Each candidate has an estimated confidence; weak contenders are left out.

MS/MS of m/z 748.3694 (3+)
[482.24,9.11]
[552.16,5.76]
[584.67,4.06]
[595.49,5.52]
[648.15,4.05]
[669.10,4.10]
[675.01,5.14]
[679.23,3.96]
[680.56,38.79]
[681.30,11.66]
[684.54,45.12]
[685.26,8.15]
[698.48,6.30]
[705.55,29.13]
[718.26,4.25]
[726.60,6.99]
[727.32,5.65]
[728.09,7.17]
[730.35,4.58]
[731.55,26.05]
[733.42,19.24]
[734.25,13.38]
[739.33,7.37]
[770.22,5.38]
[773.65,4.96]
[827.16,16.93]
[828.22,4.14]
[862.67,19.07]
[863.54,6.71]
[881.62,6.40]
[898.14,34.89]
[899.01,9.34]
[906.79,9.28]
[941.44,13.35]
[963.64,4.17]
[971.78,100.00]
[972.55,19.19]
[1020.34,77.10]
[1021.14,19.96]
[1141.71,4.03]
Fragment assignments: y4 482.24 | b11++ 595.49 | y19+++ 680.56 | y6-NH3 681.30 | y6 698.48 | b6 705.55 | y14++ 770.22 | b14++ 773.65 | y15++ or y7 827.16 | y16++ 862.67 | b16++ 881.62 | y17++ 898.14 | y8 941.44 | y18++ 971.78 | y19++ 1020.34 | y10 1141.71
Candidate: (+57.02)-FPFAANGRALSLNETDGFMK
P(correct): 85%
Theoretical neutral mass: 2242.0841 Da
Precursor mass error: +1.0 ppm
Explained intensity: 61%
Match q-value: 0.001
Protein's organism: Bacillus subtilis
Observed mass: 2242.086 Da

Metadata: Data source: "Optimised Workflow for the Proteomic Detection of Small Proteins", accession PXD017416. Sample: Bacillus subtilis subsp. subtilis str. 168. Protease used: trypsin. Tandem mass spectra were obtained by CID. Fragment masses are of low resolution, good to about 0.5 m/z.